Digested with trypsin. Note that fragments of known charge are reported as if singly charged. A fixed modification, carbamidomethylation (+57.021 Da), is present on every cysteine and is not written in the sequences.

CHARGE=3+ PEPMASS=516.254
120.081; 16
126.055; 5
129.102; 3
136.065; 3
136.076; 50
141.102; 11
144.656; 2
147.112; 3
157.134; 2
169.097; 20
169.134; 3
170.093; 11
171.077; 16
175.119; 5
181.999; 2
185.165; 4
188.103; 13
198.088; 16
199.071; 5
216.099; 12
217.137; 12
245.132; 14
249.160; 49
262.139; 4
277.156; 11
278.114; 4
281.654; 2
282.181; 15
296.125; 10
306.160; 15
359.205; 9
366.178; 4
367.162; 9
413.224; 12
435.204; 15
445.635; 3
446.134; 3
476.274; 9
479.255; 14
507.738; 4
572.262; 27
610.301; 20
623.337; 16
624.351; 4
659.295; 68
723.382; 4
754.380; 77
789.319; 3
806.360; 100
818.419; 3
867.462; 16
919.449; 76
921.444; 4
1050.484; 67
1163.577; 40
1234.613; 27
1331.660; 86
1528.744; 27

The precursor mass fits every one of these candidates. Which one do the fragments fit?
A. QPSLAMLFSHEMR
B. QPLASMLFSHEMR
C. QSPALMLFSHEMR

(C)
b and y ions that find a matching peak: 9 for A, 8 for B and 12 for C.

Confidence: 99%
Marked peaks:
120.081	imm(F)
141.102	int. PA-CO
169.097	int. PA
175.119	y1
188.103	a2
198.088	b2-H2O
199.071	b2-NH3
216.099	b2
217.137	int. LM-CO
245.132	int. LM
282.181	int. PAL
296.125	b3-NH3
306.160	y2
366.178	b4-H2O
367.162	b4-NH3
413.224	int. PALM
435.204	y3
572.262	y4
610.301	b6-H2O
659.295	y5
723.382	b7-H2O
806.360	y6
919.449	y7
1050.484	y8
1163.577	y9
1234.613	y10
1331.660	y11